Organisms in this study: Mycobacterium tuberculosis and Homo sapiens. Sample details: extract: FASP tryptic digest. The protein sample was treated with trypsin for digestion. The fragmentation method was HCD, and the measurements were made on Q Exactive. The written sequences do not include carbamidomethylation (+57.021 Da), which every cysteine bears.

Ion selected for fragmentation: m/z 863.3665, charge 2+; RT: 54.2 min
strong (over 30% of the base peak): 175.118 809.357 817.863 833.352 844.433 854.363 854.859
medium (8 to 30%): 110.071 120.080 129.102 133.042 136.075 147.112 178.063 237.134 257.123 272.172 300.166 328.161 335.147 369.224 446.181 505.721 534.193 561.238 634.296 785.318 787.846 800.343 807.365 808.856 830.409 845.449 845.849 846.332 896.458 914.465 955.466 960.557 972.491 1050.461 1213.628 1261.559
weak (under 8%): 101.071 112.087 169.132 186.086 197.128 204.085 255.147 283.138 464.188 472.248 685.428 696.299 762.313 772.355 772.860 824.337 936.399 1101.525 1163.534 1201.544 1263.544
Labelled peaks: no ion series assigned
ID: no peptide assigned
Neutral mass: 1724.718 Da